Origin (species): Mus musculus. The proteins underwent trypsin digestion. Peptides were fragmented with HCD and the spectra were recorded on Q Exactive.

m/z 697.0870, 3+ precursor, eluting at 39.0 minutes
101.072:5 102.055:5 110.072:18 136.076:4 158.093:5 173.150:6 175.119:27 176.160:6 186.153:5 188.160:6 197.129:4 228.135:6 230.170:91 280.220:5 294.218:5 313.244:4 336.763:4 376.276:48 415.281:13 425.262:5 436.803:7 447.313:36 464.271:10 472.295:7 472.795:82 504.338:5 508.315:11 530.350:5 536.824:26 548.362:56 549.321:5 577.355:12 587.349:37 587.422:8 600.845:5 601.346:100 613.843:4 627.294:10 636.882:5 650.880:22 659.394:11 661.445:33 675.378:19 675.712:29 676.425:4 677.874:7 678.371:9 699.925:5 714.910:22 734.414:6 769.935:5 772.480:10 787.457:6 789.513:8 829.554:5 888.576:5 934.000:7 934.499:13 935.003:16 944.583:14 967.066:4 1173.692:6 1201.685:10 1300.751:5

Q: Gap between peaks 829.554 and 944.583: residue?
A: Spacing 115.029 -> aspartate (D), residue mass 115.027.

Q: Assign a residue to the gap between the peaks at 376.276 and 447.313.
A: Observed difference: 71.037. Matching residue: alanine (A). Residue mass: 71.037.

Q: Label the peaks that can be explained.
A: imm. Q 101.072 | imm. E 102.055 | internal VQ 228.135 | whole tag 230.170 | b1++ 294.218 | y1 376.276 | b3++ 415.281 | y2 447.313 | b4++ 472.795 | b5++ 508.315 | y3-H2O 530.350 | b6++ 536.824 | y3 548.362 | b7++ 601.346 | b8++ 650.880 | y4 661.445 | b9++ 714.910 | y5-NH3 772.480 | b3 829.554 | y6 888.576 | b4 944.583 | a7 1173.692 | b7 1201.685 | b8 1300.751

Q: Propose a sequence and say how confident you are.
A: (tmt)-K(tmt)LEDAGEVQLTAK(tmt) (99%)